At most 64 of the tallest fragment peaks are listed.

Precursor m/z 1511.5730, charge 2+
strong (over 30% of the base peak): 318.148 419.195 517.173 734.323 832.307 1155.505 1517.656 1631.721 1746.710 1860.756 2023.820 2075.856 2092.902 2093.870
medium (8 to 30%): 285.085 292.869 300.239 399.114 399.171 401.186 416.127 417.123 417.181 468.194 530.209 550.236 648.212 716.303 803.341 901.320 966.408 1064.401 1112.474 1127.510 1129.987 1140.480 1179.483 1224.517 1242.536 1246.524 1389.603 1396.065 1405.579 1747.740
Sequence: DDGELGGNFLHSFQNDNYS[+79.9663]PSMTMS[+79.9663]V
Conf.: 0.90
Other candidates: DDGELGGNFLHSFQNDNY[+79.9663]SPSMTMS[+79.9663]V, 0.10
Localization is not certain.
Mods: phosphorylation on S19 and phosphorylation on S25
Elemental formula: C121H178N32O51P2S2
Calculated monoisotopic mass: 3021.1235 Da
Precursor mass error: +2.6 ppm
Explained intensity: 72%
Protein: Single-stranded DNA-binding protein 3 (SSBP3, Q9BWW4)
Protein positions: 363-388
Precursor neutral mass: 3021.131 Da
Explained peaks (first sequence): y2 at 285.085, y3-H3PO4 at 318.148, b4-H2O at 399.114, y3 at 416.127, b4 at 417.123, internal-PSMT at 417.181, y4-H3PO4 at 419.195, y4 at 517.173, b5 at 530.209, y5-H3PO4 at 550.236, y5 at 648.212, y7-H3PO4 at 734.323, y7 at 832.307, y8-H3PO4 at 901.320, y9-H3PO4 at 1064.401, a11 at 1127.510, b11 at 1155.505, b12-H2O at 1224.517, b12 at 1242.536, b13 at 1389.603, b14 at 1517.656, b15 at 1631.721, b16 at 1746.710, b17 at 1860.756, b18 at 2023.820, b19-H3PO4 at 2092.902

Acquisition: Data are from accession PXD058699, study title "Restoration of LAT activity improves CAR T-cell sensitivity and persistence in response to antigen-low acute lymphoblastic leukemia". The sample under study is from Homo sapiens. Proteolytic enzyme: trypsin. Analysis was carried out on Q Exactive HF-X. Where isotope peaks gave a fragment's charge, it was converted to its singly charged m/z.